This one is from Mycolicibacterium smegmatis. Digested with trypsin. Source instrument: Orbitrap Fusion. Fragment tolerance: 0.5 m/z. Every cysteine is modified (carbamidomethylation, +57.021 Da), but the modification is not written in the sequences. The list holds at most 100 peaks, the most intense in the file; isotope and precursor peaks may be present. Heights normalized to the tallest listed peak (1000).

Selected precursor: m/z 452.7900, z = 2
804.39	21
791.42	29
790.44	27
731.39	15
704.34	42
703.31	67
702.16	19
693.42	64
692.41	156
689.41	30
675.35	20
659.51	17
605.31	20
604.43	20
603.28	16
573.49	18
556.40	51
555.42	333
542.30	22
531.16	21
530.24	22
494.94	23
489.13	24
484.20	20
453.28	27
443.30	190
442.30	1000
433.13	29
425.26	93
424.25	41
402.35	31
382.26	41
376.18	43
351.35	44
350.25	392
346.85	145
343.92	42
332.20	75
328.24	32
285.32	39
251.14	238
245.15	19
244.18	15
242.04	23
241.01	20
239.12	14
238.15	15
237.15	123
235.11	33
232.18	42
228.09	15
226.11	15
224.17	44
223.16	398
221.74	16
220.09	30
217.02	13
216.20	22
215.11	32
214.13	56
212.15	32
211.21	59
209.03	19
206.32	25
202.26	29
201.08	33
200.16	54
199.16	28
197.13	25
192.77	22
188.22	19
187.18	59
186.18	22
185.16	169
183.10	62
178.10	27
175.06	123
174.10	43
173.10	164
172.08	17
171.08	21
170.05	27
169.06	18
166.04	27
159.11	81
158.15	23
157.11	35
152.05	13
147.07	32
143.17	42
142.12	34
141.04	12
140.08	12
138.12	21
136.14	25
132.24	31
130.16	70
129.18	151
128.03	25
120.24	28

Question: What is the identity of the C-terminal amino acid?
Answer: The residue is arginine (R).

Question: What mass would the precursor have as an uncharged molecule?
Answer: 903.565 Da, found by subtracting 1.00728 from the m/z and multiplying the difference by 2.

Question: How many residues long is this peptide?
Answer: 8 residues in total.

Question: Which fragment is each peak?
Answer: 157.11 is y1-H2O | 175.06 is y1 | 185.16 is a2 | 214.13 is y2-H2O | 223.16 is b4-H2O++ | 232.18 is y2 | 332.20 is b3-H2O | 346.85 is y6++ | 350.25 is b3 | 351.35 is b3 iso1 | 425.26 is y4-NH3 | 442.30 is y4 | 443.30 is y4 iso1 | 555.42 is y5 | 556.40 is y5 iso1 | 692.41 is y6 | 693.42 is y6 iso1 | 791.42 is y7

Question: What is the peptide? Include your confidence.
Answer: LVHIPLGR
Confidence: confident
Lower-ranked matches: nothing close

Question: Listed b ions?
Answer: b3.

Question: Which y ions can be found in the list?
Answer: y1, y2, y4, y5, y6 and y7.

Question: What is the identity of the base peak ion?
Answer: The peak at m/z 442.30 is y4: the last 4 residues (PLGR), charge 1+.